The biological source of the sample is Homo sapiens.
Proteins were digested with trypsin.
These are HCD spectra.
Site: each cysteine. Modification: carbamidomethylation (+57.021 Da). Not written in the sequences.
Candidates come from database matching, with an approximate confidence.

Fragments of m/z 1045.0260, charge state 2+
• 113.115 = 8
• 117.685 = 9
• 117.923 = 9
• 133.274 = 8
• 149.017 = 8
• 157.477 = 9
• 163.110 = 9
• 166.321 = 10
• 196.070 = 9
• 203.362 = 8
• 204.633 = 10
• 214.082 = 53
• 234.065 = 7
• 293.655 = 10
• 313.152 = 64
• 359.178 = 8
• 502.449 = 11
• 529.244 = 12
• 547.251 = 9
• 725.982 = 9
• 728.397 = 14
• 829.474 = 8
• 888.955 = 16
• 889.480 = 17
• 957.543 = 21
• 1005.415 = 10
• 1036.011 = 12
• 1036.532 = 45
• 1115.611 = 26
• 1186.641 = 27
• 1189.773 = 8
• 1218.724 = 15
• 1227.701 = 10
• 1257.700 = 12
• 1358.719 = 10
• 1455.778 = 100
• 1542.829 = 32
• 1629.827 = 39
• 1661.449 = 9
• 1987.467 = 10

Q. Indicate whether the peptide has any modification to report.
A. Yes, acetylation on the N-terminus.

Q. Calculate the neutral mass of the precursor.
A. M = (m/z − 1.00728) × 2 = 2088.037 Da.

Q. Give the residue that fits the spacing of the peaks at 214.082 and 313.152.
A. A difference of 99.070 is observed; it matches valine (V), residue mass 99.068.

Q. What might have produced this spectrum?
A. [Acetyl]-GNVFSSPTAAGTPNKETAGLK (99%)

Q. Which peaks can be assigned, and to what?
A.
1455.778: y(15)
313.152: b(3)
214.082: b(2)
1036.532: precursor-NH3++
1629.827: y(17)
1542.829: y(16)
1186.641: y(12)
1115.611: y(11)
957.543: y(9)
888.955: y(18)++
728.397: y(15)++
1257.700: y(13)
529.244: b(5)-H2O
1036.011: precursor-H2O++
1358.719: y(14)
196.070: b(2)-H2O
547.251: b(5)

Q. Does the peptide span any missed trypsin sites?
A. Uncut after K15; total 1.